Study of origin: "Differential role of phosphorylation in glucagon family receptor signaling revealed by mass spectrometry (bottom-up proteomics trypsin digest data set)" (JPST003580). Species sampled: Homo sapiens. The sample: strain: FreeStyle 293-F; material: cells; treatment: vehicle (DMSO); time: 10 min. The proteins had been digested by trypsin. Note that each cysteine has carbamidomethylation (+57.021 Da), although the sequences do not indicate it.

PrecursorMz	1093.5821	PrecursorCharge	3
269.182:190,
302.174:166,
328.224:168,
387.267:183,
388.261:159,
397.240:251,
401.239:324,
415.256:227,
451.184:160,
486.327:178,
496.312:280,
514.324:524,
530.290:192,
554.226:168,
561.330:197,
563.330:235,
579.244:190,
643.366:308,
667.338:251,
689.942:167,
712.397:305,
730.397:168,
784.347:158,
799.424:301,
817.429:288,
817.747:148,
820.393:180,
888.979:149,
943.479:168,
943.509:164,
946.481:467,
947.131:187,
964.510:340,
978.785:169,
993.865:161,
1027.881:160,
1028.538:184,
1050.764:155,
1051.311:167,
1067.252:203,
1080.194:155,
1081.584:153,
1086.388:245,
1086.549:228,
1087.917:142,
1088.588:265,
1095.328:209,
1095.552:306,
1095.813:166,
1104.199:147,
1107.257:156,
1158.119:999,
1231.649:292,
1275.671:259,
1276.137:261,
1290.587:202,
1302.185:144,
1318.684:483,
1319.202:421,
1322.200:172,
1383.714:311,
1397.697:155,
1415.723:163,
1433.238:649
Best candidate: ISTLVESSFPSNLGAGLRPPGFDPYLQFLR, probability 0.90
Chemical formula: C152H232N38O43 | Cleavages seen: 8 of 29 | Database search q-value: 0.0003 | From protein: Nuclear pore complex protein Nup205 (NUP205, Q92621) | Residues: 711-740 | Precursor neutral mass: 3277.724 Da | Peptide ends: one end was not made by the enzyme | Order taken from the database: I1-T3, P10-L26, Q27-R30
Assignments: 302.17 is b3; 401.24 is int(STLV); 415.26 is b4; 451.18 is int(ESSF); 486.33 is a5; 496.31 is b5-H2O; 514.32 is b5; 563.33 is y4; 643.37 is b6; 730.40 is b7; 799.42 is b8-H2O; 817.43 is b8; 943.51 is y17-H2O++; 946.48 is b9-H2O; 1158.12 is y21++; 1231.65 is y22++; 1318.68 is y24++